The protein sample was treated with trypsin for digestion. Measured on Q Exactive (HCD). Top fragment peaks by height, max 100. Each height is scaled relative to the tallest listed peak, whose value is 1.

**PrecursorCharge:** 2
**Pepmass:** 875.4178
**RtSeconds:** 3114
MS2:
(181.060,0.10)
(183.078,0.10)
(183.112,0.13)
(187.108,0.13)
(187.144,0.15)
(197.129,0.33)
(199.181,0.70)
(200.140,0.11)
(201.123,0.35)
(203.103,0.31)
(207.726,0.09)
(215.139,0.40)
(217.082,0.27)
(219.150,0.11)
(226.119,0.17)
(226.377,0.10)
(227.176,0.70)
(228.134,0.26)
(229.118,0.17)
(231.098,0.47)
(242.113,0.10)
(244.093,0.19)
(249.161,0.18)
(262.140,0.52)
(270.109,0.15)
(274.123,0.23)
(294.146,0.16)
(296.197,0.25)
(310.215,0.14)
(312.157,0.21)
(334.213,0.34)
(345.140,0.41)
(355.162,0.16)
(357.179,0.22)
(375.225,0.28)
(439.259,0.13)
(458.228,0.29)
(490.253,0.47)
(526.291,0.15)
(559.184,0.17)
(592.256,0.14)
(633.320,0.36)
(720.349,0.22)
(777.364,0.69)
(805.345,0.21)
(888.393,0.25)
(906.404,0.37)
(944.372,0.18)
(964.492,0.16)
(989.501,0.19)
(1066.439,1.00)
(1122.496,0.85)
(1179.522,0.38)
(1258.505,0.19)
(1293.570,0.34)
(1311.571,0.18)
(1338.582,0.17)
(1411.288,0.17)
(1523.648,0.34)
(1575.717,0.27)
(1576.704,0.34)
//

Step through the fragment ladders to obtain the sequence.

Precursor record: m/z 875.4178 | charge 2+ | neutral mass 1748.821 Da.

Beginning at water plus a proton (19.018), read the y ions from the C-terminus:
y2 262.140: +243.122 = a mass that would fit D + K, or R + S
y3 375.225: +113.085 = L/I
y4 490.253: +115.028 = D
y6 720.349: +230.096 = a mass that would fit E + T, or M + V
y7 777.364: +57.015 = G
y8 906.404: +129.040 = E
y9 1066.439: +160.035 = C(+57.02)
y10 1179.522: +113.083 = L/I
y11 1293.570: +114.048 = N
y13 1523.648: +230.078 = a mass that would fit E + T
What remains between the final y ion and the whole peptide (MH+)? 226.18 = possibly L/I + L/I

Combined: [226.18][230.078]NLC[Carbamidomethyl]EG[230.096]DL[243.122]. These steps give only the mass of each gap. Leu and Ile weigh the same, so both are written L.

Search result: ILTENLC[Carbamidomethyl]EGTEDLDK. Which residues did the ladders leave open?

Gap 226.18 -> IL (226.168)
Gap 230.078 -> TE (230.090)
Gap 230.096 -> TE (230.090)
Gap 243.122 -> DK (243.122)
The peptide's calculated mass is 1748.814 Da.

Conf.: 99%
Explained peaks:
y2 262.140
y3 375.225
y4 490.253
y6 720.349
y7 777.364
y8 906.404
y9 1066.439
y10 1179.522
y11 1293.570
y13 1523.648
b2 227.176
y8-H2O 888.393
b3-H2O 310.215
b4-H2O 439.259
a2 199.181
TEN internal 345.140
ENL internal 357.179
LTEN internal 458.228